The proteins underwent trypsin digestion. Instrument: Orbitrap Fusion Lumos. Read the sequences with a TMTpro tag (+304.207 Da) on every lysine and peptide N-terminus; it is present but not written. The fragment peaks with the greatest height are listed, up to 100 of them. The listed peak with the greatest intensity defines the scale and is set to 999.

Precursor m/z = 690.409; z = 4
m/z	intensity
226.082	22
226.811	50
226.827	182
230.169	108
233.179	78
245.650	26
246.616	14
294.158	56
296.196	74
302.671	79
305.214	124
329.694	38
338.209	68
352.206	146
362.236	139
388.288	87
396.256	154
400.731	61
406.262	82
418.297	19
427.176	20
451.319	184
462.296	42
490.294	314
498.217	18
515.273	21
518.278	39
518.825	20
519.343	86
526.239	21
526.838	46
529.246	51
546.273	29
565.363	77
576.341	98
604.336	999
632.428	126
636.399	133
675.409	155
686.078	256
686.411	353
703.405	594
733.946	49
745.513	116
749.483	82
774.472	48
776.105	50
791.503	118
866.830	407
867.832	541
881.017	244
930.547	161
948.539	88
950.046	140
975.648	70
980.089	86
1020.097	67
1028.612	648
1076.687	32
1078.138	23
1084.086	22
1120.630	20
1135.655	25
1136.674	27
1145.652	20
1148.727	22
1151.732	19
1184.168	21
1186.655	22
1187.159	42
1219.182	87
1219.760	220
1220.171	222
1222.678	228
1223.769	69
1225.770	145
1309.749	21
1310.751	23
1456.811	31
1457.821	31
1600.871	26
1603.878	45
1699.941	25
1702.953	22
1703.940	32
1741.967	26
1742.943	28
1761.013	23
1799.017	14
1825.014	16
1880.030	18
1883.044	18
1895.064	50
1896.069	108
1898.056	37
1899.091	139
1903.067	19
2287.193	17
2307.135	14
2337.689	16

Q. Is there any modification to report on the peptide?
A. Negative.

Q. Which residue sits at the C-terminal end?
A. Lysine, K.

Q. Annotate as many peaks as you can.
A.
451.319 → y1
791.503 → y4
396.256 → y4^2
733.946 → y7^2
1761.013 → y9
881.017 → y9^2
930.547 → y10^2
980.089 → y11^2
1028.612 → y12^2
686.078 → y12^3
1078.138 → y13^2
362.236 → b1
490.294 → b2
604.336 → b3
703.405 → b4
1145.652 → b8
774.472 → y4-NH3
1020.097 → y12-NH3^2
462.296 → a2
576.341 → a3
675.409 → a4
296.196 → internal VPV
305.214 → whole tag
686.411 → y12^3 M+1

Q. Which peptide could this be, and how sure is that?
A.
1. GQNVPVVFFNKEPSRK (firm)
Likely also present: TILLANK [z=2] - b2 519.343, y2 565.363, b3 632.428, y3 636.399, b4 745.513, y4 749.483, y6 975.648